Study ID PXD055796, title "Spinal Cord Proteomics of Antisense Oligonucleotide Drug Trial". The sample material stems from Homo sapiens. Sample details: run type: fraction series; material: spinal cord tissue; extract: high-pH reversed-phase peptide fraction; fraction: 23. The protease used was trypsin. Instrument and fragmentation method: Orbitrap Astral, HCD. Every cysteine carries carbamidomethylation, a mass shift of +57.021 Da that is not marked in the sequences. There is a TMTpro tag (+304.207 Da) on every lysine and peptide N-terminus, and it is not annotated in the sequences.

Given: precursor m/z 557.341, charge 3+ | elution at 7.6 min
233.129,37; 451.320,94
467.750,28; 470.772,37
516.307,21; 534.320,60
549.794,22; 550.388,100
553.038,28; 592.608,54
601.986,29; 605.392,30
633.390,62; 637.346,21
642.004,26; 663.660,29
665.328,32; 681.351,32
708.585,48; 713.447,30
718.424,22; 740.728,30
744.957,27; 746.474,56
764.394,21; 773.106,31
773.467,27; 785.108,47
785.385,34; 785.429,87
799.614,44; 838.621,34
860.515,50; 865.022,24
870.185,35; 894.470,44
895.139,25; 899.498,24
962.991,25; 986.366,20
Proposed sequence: AASVLNPYVK, 99%
Mods: only the fixed ones; Molecular formula: C65[13C]14H130N14[15N]4O20; Theoretical neutral mass: 1669.0060 Da; Intensity explained: 33%; Protein match: ATP synthase peripheral stalk subunit OSCP, mitochondrial (ATP5PO, P48047); Protein positions: 75-84; Precursor neutral mass: 1669.001 Da; Peptide ends: one end was not made by the enzyme; Order not shown by the fragments: A1-S3
Marked peaks: 451.320 y1, 516.307 b3-18, 534.320 b3, 550.388 y2, 605.392 a4, 633.390 b4, 713.447 y3, 746.474 b5, 860.515 b6